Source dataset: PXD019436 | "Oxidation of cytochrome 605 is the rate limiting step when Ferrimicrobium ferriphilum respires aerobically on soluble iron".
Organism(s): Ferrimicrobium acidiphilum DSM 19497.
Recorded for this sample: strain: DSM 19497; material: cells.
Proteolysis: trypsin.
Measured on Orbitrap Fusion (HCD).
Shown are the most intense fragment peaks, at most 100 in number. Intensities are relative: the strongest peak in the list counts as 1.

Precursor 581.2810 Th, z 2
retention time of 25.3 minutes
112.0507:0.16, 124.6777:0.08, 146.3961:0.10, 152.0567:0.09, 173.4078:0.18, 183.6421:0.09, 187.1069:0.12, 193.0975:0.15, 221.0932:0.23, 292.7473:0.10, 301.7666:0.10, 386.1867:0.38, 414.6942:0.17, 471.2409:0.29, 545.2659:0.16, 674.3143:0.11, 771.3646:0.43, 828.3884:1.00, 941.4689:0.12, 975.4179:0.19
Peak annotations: y8 = 828.39; y7 = 771.36; y7^2 = 386.19; y9^2 = 471.24; b2 = 221.09; y8^2 = 414.69; y5 = 545.27; a2 = 193.10; y9 = 941.47; b7 = 674.31
What it could be:
* GYIGPQ(+0.98)GQ(+0.98)SPR - 99%
Formula: C50H76N14O18
Intensity explained: 72%
Backbone bonds with an ion: 5 of 10
Precursor neutral mass: 1160.547 Da
Residues whose order the peaks leave open: G1-Y2, P5-Q6, Q8-R11